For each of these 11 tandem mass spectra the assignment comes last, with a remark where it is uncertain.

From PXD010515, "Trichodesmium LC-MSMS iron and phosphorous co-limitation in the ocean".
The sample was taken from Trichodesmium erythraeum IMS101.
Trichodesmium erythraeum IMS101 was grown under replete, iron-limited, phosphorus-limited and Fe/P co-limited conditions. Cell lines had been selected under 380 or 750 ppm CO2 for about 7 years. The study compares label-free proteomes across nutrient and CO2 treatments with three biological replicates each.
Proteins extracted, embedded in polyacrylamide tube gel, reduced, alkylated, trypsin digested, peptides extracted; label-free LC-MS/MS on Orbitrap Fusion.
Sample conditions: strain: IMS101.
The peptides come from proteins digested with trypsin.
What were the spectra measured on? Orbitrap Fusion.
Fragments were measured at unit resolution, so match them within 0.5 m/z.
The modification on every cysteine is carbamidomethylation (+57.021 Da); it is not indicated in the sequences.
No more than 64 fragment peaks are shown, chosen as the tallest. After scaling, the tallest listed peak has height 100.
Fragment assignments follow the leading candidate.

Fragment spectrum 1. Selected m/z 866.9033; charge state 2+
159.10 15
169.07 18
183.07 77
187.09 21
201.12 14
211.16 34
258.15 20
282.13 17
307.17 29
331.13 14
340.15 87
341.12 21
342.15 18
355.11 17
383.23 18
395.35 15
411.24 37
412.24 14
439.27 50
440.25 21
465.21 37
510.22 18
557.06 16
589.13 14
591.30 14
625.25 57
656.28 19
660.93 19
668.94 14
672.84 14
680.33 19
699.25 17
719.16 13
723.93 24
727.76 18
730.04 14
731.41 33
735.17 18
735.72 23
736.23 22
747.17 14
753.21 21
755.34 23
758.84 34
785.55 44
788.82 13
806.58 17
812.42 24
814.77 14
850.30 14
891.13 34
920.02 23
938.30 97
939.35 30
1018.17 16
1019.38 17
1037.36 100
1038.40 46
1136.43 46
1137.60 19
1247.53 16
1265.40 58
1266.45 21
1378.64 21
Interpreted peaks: 159.10 is a2, 169.07 is b2-H2O, 187.09 is b2, 258.15 is b3, 307.17 is y2, 355.11 is b4, 465.21 is y4, 625.25 is y5, 735.17 is y6-H2O, 736.23 is y6-NH3, 753.21 is y6, 850.30 is y7-NH3, 938.30 is y8, 939.35 is y8 13C, 1019.38 is y9-H2O, 1037.36 is y9, 1038.40 is y9 13C, 1136.43 is y10, 1137.60 is y10 13C, 1247.53 is y11-H2O, 1265.40 is y11, 1266.45 is y11 13C, 1378.64 is y12
Peptide: GEAPIEVVANQCGTCK, probability 0.99
Monoisotopic mass: 1731.7920 Da
Bonds covered: 11 of 15
Protein: Glucose-methanol-choline oxidoreductase (Tery_0275, Q119R7)
Precursor neutral mass: 1731.792 Da

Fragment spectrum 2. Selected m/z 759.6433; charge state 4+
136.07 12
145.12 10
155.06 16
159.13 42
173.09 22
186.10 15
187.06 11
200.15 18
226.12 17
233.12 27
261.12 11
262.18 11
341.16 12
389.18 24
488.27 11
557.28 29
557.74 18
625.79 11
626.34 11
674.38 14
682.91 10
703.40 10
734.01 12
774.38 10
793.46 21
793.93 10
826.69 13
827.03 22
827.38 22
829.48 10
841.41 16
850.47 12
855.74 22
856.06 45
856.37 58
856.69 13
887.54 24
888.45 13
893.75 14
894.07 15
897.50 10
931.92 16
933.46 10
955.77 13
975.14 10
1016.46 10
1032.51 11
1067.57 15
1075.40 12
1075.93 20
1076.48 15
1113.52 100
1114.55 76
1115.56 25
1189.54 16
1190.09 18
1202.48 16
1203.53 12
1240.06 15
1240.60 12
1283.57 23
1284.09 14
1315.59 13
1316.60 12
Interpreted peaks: 145.12 is a2, 155.06 is b2-H2O, 159.13 is imm. W, 173.09 is b2, 226.12 is b3-H2O, 262.18 is y2, 341.16 is b4-NH3, 488.27 is y4, 557.28 is y9^2+, 625.79 is y10^2+, 674.38 is y5, 774.38 is y20^3+, 827.03 is y22^3+, 856.06 is y23^3+, 887.54 is y7, 888.45 is y7 13C, 893.75 is b18^2+ or y24^3+, 933.46 is y15^2+, 1016.46 is y8, 1075.93 is y18^2+, 1113.52 is y9, 1114.55 is y9 13C, 1189.54 is y21^2+, 1240.06 is y22^2+, 1283.57 is y23^2+
Peptide: ATANLSTGGIAVDRTDEIHPENVWLLSR, probability 0.99
Monoisotopic mass: 3034.5472 Da
Bonds covered: 14 of 27
Protein: Cyanophycin synthetase (Tery_1965, Q113V7)
Precursor neutral mass: 3034.544 Da

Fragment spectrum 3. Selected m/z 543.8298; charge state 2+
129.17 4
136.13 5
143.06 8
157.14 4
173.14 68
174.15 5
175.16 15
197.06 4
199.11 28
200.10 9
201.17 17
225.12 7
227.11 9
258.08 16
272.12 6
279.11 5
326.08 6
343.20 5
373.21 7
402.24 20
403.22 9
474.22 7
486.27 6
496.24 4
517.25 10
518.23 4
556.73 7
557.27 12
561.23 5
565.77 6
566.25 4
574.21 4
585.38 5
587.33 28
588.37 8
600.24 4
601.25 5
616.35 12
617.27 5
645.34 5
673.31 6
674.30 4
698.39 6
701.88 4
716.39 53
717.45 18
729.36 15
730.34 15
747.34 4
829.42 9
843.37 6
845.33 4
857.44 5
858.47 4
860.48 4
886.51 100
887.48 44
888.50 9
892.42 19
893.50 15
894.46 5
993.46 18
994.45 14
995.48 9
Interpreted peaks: 157.14 is y1-H2O, 173.14 is a2, 175.16 is y1, 201.17 is b2, 258.08 is b3, 343.20 is a4, 373.21 is y3, 486.27 is y4, 587.33 is y5, 588.37 is y5 13C, 601.25 is b6, 698.39 is y6-H2O, 716.39 is y6, 717.45 is y6 13C, 829.42 is y7, 886.51 is y8, 887.48 is y8 13C
Peptide: SIGIETIVVR, probability 0.99
Monoisotopic mass: 1085.6445 Da
Bonds covered: 7 of 9
Protein: 4-diphosphocytidyl-2-C-methyl-D-erythritol kinase (ispE, Q10VR1)
Precursor neutral mass: 1085.645 Da

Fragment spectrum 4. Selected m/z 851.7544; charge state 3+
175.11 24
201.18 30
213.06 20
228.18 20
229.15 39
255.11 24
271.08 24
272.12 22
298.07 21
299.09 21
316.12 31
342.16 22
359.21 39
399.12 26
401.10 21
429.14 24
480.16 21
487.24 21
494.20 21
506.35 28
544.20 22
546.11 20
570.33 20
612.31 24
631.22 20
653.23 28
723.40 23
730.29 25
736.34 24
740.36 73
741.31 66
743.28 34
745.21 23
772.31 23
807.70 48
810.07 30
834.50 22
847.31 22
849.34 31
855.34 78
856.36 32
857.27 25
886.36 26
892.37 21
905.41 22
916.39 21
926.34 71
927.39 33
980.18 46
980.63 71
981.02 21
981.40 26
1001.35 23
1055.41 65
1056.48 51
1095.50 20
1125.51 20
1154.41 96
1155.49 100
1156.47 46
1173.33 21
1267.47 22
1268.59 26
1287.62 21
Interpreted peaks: 175.11 is y1, 201.18 is b2, 255.11 is y2-NH3, 298.07 is b3-H2O, 316.12 is b3, 342.16 is y3-NH3, 359.21 is y3, 429.14 is b4, 506.35 is y4, 653.23 is y5, 740.36 is y6, 743.28 is b7, 855.34 is y7, 856.36 is y7 13C, 926.34 is y8, 927.39 is y8 13C, 1055.41 is y9, 1056.48 is y9 13C, 1154.41 is y10, 1173.33 is b11, 1267.47 is y11, 1268.59 is b12-H2O
Peptide: VTDLSINSDNNLIVEADSFFSPR, probability 0.99
Monoisotopic mass: 2552.2395 Da
Bonds covered: 15 of 22
Protein: Na-Ca exchanger/integrin-beta4 (Tery_3408, Q10Z15)
Precursor neutral mass: 2552.241 Da

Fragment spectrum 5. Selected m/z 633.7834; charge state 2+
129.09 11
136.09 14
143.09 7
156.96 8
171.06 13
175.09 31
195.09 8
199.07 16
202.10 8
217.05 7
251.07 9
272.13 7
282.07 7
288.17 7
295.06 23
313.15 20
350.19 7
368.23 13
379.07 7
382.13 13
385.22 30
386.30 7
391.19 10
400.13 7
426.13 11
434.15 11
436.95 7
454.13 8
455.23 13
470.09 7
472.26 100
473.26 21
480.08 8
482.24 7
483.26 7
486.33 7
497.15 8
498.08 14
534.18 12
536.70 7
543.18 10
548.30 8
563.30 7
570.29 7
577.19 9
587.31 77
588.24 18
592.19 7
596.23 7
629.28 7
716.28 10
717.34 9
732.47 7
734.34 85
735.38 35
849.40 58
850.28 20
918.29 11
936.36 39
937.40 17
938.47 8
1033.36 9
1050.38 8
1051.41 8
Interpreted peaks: 175.09 is y1, 199.07 is b2-H2O, 217.05 is b2, 288.17 is y2, 313.15 is b3-H2O, 368.23 is y3-NH3, 385.22 is y3, 386.30 is y3 13C, 400.13 is b4-H2O, 455.23 is y4-NH3, 472.26 is y4, 473.26 is y4 13C, 570.29 is y5-NH3, 587.31 is y5, 588.24 is y5 13C, 734.34 is y6, 735.38 is y6 13C, 849.40 is y7, 850.28 is y7 13C, 936.36 is y8, 937.40 is y8 13C, 1050.38 is y9
Peptide: ESNSDFDSPIR, probability 0.99
Monoisotopic mass: 1265.5524 Da
Bonds covered: 9 of 10
Protein: TauD/TfdA-like domain-containing protein (Tery_3124, Q10ZR8)
Precursor neutral mass: 1265.552 Da

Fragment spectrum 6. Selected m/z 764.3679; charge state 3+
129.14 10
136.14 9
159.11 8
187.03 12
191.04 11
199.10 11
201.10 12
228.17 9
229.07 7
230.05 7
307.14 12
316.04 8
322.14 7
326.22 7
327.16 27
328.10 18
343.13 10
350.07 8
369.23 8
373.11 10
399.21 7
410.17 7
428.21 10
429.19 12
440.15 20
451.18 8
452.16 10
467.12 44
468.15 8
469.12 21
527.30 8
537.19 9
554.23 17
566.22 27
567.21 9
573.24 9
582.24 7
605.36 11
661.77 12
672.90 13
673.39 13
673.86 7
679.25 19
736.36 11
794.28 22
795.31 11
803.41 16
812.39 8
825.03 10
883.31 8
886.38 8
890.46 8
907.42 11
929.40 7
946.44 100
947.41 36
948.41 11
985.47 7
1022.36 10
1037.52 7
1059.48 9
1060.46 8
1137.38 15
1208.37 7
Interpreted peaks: 129.14 is y1-H2O, 199.10 is b2, 307.14 is y2, 327.16 is b3, 440.15 is b4, 467.12 is y3, 468.15 is y3 13C, 566.22 is y4, 567.21 is y4 13C, 679.25 is y5, 794.28 is y6, 795.31 is y6 13C, 812.39 is b8, 883.31 is b9, 890.46 is y7-NH3, 907.42 is y7, 1022.36 is y8, 1137.38 is y9, 1208.37 is y10
Peptide: VVQILGSDAEAADDLDIVCCK, probability 0.99
Monoisotopic mass: 2290.0821 Da
Bonds covered: 14 of 20
Protein: RNAse R (Tery_1511, Q115M8)
Precursor neutral mass: 2290.082 Da

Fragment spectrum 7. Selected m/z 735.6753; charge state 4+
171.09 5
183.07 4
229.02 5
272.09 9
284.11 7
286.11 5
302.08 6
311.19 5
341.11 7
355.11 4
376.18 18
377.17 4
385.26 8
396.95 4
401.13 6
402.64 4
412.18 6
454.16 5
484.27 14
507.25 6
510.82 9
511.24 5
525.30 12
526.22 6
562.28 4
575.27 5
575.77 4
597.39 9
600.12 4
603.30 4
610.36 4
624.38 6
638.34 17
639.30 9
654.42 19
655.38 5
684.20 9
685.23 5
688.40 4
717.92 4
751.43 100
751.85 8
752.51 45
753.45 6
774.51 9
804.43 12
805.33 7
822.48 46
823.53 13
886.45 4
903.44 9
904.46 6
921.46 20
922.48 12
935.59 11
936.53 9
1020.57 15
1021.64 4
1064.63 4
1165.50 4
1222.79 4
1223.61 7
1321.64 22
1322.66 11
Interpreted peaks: 183.07 is a2, 272.09 is y2, 376.18 is y7^2+, 385.26 is y3, 484.27 is y4, 507.25 is b5-H2O, 510.82 is b10^2+, 525.30 is b5, 526.22 is b5 13C, 597.39 is y5, 610.36 is a6, 638.34 is b6, 639.30 is b6 13C, 654.42 is y6, 655.38 is y6 13C, 717.92 is b14^2+, 751.43 is y7, 774.51 is b15^2+, 804.43 is b8-H2O or y8-H2O, 822.48 is y8 or b8, 903.44 is b9-H2O, 921.46 is b9, 922.48 is b9 13C, 935.59 is y9, 1020.57 is b10, 1021.64 is b10 13C, 1064.63 is y10, 1222.79 is y12, 1321.64 is b13, 1322.66 is b13 13C
Peptide: IPVNTLPSVVEGDLLVAGTEIAPGIVIPR, probability 0.99
Monoisotopic mass: 2938.6743 Da
Bonds covered: 16 of 28
Protein: DNA-directed RNA polymerase subunit beta' (rpoC2, Q110H3)
Precursor neutral mass: 2938.672 Da

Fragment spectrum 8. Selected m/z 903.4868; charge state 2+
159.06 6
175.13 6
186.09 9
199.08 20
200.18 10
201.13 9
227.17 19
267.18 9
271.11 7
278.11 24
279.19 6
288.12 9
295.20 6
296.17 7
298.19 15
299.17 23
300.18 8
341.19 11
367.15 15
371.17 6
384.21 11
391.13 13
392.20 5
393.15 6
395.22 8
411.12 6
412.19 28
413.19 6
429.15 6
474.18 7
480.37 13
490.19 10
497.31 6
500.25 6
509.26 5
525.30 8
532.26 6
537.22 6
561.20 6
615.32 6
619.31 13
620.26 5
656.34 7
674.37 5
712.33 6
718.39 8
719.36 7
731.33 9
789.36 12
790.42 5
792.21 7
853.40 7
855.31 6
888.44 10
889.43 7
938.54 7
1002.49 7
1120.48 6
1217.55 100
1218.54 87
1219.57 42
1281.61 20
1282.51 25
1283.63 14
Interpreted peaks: 175.13 is y1, 199.08 is a2, 227.17 is b2, 298.19 is b3, 384.21 is a4, 395.22 is b4-NH3, 412.19 is b4, 413.19 is b4 13C, 497.31 is a5, 525.30 is b5, 853.40 is y7, 1281.61 is y11
Peptide: LLANIPTMVAAFELM[Oxidation]R, probability 0.55; LLANIPTM[Oxidation]VAAFELMR, probability 0.30
The fragments leave the site open.
Protein: Citrate synthase (Tery_1580, Q115G4)
Precursor neutral mass: 1804.959 Da

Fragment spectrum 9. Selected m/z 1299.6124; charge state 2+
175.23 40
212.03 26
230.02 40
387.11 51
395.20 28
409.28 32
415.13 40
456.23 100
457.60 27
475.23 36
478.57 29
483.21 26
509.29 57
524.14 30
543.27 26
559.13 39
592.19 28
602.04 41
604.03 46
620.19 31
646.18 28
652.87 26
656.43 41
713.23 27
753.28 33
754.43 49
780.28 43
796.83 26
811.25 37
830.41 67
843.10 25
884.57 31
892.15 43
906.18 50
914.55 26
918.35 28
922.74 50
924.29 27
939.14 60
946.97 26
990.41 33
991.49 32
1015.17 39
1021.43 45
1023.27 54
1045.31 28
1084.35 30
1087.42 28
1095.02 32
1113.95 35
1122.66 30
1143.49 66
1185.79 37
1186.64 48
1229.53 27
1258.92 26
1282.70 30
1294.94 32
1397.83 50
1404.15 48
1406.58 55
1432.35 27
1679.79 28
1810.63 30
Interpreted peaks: 175.23 is y1, 212.03 is b2-H2O, 230.02 is b2, 456.23 is y4 or b4, 656.43 is y6, 754.43 is b7-H2O, 884.57 is y8
Peptide: QTLLQTSQSFDCSSMVEAEPAIR, probability 0.90
Monoisotopic mass: 2597.2102 Da
Bonds covered: 4 of 22
Protein: Dynamin N-terminal domain-containing protein (Tery_4018, Q10XI8)
Precursor neutral mass: 2597.210 Da

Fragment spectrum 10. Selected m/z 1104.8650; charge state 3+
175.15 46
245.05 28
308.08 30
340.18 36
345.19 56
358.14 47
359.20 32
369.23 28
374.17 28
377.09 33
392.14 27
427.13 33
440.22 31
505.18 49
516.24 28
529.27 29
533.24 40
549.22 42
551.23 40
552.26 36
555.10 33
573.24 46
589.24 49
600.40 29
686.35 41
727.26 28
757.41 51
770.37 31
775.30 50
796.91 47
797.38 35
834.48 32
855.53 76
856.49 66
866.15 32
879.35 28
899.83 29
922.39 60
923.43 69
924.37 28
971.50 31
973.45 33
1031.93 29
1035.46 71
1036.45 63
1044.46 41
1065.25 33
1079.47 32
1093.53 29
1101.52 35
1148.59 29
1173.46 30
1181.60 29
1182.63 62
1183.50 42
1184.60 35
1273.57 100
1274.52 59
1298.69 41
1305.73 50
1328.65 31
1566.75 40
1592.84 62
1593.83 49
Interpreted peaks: 175.15 is y1, 377.09 is y3, 589.24 is y5, 600.40 is b11^2+, 775.30 is y7, 879.35 is y25^3+, 922.39 is y8, 973.45 is b9-H2O, 1035.46 is y9, 1093.53 is y21^2+, 1181.60 is b11-H2O
Peptide: ALAEYENLSHAVTGNVASLEAHLFGEPDSDR, probability 0.90
Monoisotopic mass: 3311.5695 Da
Bonds covered: 9 of 30
Protein: GCN5-related N-acetyltransferase (Tery_4425, Q10WG1)
Precursor neutral mass: 3311.573 Da

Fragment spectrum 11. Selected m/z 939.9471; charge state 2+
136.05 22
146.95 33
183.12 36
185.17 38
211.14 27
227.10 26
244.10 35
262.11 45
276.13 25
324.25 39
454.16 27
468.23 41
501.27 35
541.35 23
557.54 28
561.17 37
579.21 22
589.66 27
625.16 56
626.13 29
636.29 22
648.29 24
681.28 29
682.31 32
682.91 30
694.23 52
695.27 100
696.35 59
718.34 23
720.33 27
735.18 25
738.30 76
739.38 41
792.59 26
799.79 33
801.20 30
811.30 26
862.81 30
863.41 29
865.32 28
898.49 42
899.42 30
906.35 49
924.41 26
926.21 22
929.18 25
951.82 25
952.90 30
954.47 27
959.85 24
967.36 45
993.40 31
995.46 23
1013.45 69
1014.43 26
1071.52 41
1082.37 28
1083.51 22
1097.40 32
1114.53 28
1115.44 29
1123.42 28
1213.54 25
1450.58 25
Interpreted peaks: 136.05 is imm. Y, 648.29 is b6-H2O, 718.34 is y6-NH3, 735.18 is y6, 898.49 is y7, 899.42 is y7 13C, 995.46 is y8-H2O, 1013.45 is y8, 1014.43 is y8 13C, 1114.53 is y9, 1213.54 is y10
Peptide: QTTGDYVTDYGQVLYR, probability 0.90
Monoisotopic mass: 1877.8796 Da
Bonds covered: 5 of 15
Protein: Oxidoreductase-like (Tery_1914, Q114A5)
Precursor neutral mass: 1877.880 Da